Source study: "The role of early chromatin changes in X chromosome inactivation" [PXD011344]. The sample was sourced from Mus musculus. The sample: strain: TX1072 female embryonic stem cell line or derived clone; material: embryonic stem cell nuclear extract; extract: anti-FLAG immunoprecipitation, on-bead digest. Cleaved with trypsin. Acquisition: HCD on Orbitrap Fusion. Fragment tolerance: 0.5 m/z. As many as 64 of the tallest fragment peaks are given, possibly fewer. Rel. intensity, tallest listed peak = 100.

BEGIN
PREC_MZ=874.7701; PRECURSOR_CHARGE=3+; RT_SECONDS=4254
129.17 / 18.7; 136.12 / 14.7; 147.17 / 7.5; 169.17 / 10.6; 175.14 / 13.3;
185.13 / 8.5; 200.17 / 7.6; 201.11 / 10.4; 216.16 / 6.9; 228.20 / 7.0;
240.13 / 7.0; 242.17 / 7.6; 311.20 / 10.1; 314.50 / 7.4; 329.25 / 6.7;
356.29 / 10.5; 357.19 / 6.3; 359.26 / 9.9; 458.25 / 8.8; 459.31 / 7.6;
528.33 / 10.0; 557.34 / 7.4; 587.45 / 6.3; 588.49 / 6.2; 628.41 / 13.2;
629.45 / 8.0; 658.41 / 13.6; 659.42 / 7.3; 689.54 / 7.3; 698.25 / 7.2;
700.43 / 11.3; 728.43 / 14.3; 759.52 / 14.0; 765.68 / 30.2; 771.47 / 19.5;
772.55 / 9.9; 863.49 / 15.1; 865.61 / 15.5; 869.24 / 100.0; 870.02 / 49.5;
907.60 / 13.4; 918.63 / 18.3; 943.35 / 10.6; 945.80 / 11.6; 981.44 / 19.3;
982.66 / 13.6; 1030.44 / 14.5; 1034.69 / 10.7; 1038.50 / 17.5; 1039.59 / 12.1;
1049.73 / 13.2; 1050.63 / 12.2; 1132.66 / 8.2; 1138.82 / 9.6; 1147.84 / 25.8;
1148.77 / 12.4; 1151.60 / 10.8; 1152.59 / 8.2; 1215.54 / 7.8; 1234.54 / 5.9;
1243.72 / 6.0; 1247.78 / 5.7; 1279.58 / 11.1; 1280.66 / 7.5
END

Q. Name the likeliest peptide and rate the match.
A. QSLPVHFNIQQDCGHFLAEVPSR
Probability correct: 99%

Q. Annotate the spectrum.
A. y1 (175.14); b2 (216.16); b3-H2O (311.20); b3 (329.25); y3 (359.26); y4 (458.25); y9++ (528.33); y5 (587.45); y6 (658.41); y6 iso1 (659.42); y18+++ (700.43); y20+++ (765.68); y7 (771.47); y7 iso1 (772.55); precursor-H2O+++ (869.24); y16++ (907.60); y8 (918.63); y17++ (981.44); y9-NH3 (1038.50); y9-NH3 iso1 (1039.59); y18++ (1049.73); b20++ (1132.66); y20-H2O++ (1138.82); y20++ (1147.84); y11 (1215.54); y22++ (1247.78)

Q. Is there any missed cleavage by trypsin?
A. No, none.